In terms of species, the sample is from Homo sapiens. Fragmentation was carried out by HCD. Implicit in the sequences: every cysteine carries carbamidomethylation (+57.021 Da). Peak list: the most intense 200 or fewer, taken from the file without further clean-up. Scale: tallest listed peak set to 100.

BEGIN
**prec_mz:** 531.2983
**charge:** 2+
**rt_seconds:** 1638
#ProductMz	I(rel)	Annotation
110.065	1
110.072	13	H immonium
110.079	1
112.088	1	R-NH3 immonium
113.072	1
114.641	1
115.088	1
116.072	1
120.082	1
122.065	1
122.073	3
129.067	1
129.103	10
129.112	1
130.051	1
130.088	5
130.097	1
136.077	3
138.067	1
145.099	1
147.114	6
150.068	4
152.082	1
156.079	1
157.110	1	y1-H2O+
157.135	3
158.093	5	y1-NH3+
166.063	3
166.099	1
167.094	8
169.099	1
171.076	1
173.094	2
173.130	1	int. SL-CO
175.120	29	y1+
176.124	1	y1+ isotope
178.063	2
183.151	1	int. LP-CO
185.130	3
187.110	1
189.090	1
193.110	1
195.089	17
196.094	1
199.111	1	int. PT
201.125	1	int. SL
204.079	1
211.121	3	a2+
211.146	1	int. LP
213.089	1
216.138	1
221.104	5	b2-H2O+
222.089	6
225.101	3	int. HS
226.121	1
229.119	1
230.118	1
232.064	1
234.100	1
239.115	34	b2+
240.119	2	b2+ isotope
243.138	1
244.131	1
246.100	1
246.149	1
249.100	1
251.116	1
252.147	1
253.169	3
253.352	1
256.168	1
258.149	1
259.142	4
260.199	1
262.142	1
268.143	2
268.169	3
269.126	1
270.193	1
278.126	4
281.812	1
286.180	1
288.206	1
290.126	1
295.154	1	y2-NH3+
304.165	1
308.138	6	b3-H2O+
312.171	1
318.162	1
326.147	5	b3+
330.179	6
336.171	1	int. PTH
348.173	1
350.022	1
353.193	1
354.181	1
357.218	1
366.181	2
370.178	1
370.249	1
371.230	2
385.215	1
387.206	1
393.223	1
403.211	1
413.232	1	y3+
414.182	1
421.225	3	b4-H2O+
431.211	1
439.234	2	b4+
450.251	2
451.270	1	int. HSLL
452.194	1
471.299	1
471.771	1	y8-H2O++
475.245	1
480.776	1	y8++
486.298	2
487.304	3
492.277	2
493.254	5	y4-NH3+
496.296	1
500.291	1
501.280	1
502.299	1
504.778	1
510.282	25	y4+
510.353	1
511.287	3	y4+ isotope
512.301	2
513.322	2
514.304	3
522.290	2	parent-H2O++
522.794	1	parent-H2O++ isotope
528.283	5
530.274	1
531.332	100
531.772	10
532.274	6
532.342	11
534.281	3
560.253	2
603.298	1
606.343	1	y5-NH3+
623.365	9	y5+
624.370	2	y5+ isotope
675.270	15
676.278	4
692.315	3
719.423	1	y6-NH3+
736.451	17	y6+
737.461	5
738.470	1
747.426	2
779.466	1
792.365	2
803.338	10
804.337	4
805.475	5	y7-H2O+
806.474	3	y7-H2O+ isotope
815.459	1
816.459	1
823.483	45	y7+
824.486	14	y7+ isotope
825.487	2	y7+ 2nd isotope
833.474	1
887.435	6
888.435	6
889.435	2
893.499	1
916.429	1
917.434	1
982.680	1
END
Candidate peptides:
1. THSLLPTHR (prob. 99%)
Elemental formula: C46H76N16O13
Share of listed intensity explained: 40%
Backbone bonds with an ion: 7 of 8
Source protein: Cadherin-5 (CDH5, P33151)
Order not shown by the fragments: T7-H8